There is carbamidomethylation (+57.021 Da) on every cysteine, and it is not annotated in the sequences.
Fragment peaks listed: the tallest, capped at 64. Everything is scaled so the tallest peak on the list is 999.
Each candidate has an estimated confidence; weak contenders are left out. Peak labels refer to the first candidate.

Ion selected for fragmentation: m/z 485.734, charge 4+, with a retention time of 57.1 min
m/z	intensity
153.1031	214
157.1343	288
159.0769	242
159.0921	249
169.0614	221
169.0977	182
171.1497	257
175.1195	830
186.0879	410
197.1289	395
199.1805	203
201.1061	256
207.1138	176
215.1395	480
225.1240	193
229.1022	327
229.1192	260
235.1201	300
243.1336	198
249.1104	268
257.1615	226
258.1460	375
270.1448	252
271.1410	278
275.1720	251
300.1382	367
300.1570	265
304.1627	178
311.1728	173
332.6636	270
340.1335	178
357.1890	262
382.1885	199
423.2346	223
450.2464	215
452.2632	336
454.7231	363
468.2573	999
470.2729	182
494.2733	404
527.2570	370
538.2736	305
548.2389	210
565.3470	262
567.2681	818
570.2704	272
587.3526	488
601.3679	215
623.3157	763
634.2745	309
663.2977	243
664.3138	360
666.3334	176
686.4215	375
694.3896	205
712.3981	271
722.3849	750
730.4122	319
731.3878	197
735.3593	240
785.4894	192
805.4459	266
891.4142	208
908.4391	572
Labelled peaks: {"y2+": 275.1720, "y4+": 527.2570, "y5+": 664.3138, "y5++": 332.6636, "y7+": 908.4391, "y7++": 454.7231, "b3+": 271.1410, "b6+": 570.2704, "y2-H2O+": 257.1615, "y2-NH3+": 258.1460, "y7-NH3+": 891.4142, "b7-NH3+": 666.3334}
Assignment: AAQPMAIDAYPFHHDQK
Confidence: strong
Runners-up: n/a
Calculated monoisotopic mass: 1938.9047 Da; Cleavages seen: 6 of 16; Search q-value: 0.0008; Neutral mass: 1938.907 Da

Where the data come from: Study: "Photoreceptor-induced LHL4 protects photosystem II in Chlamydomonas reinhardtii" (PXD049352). Origin (species): Chlamydomonas reinhardtii. The study examines how the LHC-like protein LHL4, induced by UV-B and blue light photoreceptor signalling in Chlamydomonas reinhardtii, protects photosystem II under light stress. Crosslinking mass spectrometry was applied to LHL4-containing blue native gel bands from thylakoids to map its interaction with monomeric photosystem II core complexes. Proteins were subjected to digestion with trypsin. Analysis was carried out on Orbitrap Exploris 480.